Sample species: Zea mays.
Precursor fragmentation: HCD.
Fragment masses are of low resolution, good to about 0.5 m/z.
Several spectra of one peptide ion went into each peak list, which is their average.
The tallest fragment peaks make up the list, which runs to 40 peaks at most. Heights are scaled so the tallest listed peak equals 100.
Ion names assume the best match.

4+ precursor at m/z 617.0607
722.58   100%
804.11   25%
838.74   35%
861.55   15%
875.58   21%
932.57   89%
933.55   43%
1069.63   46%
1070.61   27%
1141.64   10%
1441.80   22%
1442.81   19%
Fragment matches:
| m/z | ion |
|---|---|
| 838.74 | y16(2+) |
| 861.55 | b9 |
| 875.58 | y8 |
| 932.57 | y9 |
| 933.55 | y9 iso1 |
| 1069.63 | y10 |
| 1070.61 | y10 iso1 |
| 1441.80 | y14 |
| 1442.81 | y14 iso1 |
Best candidate: SAFLSAVNAYPGFAHGGTEVEGKR [very likely]
Mods: none
Calculated mass: 2464.2135 Da
Share of listed intensity explained: 70%
Backbone bonds with an ion: 6 of 23
Protein match: Endochitinase A (CHIA, P29022)
Residues the ladder does not order: S1-N8, P11-A14, G17-R24